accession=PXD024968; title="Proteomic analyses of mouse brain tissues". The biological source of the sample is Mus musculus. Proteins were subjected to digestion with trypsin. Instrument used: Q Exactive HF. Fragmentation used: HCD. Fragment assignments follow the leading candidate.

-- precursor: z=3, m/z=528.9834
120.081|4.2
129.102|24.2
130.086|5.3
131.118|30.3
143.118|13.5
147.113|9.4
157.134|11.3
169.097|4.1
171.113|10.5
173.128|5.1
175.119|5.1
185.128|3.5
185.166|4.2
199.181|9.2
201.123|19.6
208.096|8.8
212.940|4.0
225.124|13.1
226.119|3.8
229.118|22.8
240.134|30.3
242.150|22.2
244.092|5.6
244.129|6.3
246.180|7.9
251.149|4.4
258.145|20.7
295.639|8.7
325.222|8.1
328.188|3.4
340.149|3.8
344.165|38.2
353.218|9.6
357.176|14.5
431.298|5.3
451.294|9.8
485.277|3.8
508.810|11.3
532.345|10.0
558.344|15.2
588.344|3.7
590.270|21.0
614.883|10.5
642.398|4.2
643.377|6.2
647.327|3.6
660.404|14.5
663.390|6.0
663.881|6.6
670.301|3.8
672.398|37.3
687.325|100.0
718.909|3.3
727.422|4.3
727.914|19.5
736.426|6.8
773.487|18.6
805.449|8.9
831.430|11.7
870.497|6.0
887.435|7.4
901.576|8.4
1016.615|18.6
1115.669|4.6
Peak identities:
147.113 y1
246.180 y2
431.298 y3
532.345 y4
660.404 y5
773.487 y6
901.576 y7
451.294 y7²⁺
1016.615 y8
508.810 y8²⁺
1115.669 y9
558.344 y9²⁺
614.883 y10²⁺
672.398 y11²⁺
736.426 y12²⁺
242.150 b2
357.176 b3
129.102 y1-H2O
130.086 y1-NH3
642.398 y5-H2O
643.377 y5-NH3
663.390 y11-H2O²⁺
663.881 y11-NH3²⁺
727.422 y12-H2O²⁺
727.914 y12-NH3²⁺
225.124 b2-NH3
340.149 b3-NH3
328.188 internal DLV
Top candidate: LQDLVDKLQTK(cam)VK, 90%
Mods: carbamidomethylation on K11 | Chemical formula: C70H125N19O22 | Share of listed intensity explained: 41% | Backbone bonds with an ion: 12 of 12 | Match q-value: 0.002 | Observed mass: 1583.928 Da